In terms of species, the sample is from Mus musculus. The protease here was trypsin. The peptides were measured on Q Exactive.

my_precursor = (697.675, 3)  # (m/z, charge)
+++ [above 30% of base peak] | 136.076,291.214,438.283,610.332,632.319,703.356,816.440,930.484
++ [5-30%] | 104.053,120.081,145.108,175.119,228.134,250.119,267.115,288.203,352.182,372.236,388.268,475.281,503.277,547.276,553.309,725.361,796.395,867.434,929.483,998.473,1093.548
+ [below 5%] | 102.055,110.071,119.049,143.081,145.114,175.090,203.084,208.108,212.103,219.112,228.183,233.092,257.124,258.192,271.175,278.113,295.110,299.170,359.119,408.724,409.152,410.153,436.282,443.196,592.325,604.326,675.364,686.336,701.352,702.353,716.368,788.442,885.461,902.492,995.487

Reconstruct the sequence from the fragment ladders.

A neutral mass of 2090.003 Da follows from the precursor at m/z 697.675 with charge 3+.

y ions in order from the C-terminus, measured from water plus a proton (19.018):
y1 291.214: +272.196 = K(+144.10)
y2 438.283: +147.069 = F
y3 553.309: +115.026 = D
y4 610.332: +57.023 = G
y5 725.361: +115.029 = D
y6 796.395: +71.034 = A
y7 867.434: +71.039 = A
y8 998.473: +131.039 = M
MH+ minus the last y ion: 1092.54 = an open gap

b series from the N-terminal end, starting value H+ (1.007):
b1 258.192: +257.185 = L/I with the terminal +144.10
b2 372.236: +114.044 = N
b3 503.277: +131.041 = M
b4 632.319: +129.042 = E
b5 703.356: +71.037 = A
b6 816.440: +113.084 = L/I
b7 930.484: +114.044 = N
b8 1093.548: +163.064 = Y

Answer: the peptide is (+144.10)-LNMEAINYMAADGDFK(+144.10), with calculated mass 2090.006 Da. Note that the steps do not separate L from I.

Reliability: firm
Ion assignments: Imm-E = 102.055 | Imm-M = 104.053 | Imm-F = 120.081 | Imm-Y = 136.076 | internal AA = 143.081 | cleaved tag = 145.108 | internal MA-CO = 175.090 | internal MA = 203.084 | internal IN = 228.134 | internal NY-CO = 250.119 | b(1) = 258.192 | internal YM-CO = 267.115 | internal NY = 278.113 | y(1) = 291.214 | internal YM = 295.110 | internal AIN = 299.170 | internal ADGD = 359.119 | b(2) = 372.236 | internal NYM = 409.152 | y(2) = 438.283 | a(3) = 475.281 | b(3) = 503.277 | y(3) = 553.309 | y(4)-H2O = 592.325 | a(4) = 604.326 | y(4) = 610.332 | b(4) = 632.319 | a(5) = 675.364 | b(5)-NH3 = 686.336 | b(5) = 703.356 | y(5) = 725.361 | a(6) = 788.442 | y(6) = 796.395 | b(6) = 816.440 | y(7) = 867.434 | a(7) = 902.492 | b(7) = 930.484 | y(8) = 998.473 | b(8) = 1093.548